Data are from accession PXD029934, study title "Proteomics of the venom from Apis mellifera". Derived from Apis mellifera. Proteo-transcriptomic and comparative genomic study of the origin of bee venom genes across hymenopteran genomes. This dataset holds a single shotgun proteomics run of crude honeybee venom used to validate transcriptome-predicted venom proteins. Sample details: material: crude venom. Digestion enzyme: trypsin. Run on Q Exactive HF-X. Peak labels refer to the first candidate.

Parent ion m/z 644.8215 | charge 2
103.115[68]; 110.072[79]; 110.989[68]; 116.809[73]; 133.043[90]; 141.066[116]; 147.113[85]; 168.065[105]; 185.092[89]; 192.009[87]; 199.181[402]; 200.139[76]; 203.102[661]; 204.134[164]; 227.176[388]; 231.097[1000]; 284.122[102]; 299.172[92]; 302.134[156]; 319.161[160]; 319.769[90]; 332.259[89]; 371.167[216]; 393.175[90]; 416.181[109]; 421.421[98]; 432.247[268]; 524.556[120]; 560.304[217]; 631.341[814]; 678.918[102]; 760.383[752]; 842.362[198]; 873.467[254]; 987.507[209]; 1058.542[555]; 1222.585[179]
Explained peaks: 147.113 (y1); 319.161 (y2); 432.247 (y3); 560.304 (y4); 631.341 (y5); 760.383 (y6); 873.467 (y7); 987.507 (y8); 1058.542 (y9); 231.097 (b2); 302.134 (b3); 416.181 (b4); 284.122 (b3-H2O); 203.102 (a2); 299.172 (internal-ANI)
Likeliest peptide: TEANIEAQLD[Carbamidomethyl]K
Assignment confidence: 40%
Other candidates: TEANIEAQLDK[Carbamidomethyl], probability 35%
The doubt is over which residue is modified.